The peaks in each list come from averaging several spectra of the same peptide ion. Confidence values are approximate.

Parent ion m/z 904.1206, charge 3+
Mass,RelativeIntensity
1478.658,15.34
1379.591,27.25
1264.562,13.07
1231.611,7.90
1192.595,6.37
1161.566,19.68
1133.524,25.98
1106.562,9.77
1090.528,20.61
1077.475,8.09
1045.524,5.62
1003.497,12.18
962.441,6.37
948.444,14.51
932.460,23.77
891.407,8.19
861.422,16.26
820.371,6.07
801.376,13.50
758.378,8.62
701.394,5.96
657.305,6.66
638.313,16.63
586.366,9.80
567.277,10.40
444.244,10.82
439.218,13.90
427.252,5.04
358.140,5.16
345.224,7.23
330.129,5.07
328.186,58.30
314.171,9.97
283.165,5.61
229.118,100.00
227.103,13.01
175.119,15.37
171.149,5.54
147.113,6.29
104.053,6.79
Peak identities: 175.119 (y1) | 758.378 (y7) | 1045.524 (y10) | 1192.595 (y11) | 1231.611 (y22^2) | 1106.562 (b9)
First choice: TFDNRPLYVPN(deam)SLFSSISVENPGR, 80%; or TFDN(deam)RPLYVPNSLFSSISVENPGR, 5%
The site of the modification is ambiguous.
Protein: Low conductance mechanosensitive channel YnaI (ynaI, P0AEB5)
Protein's organism: Escherichia coli

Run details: Material from Escherichia coli was analysed. Peptides were fragmented with HCD.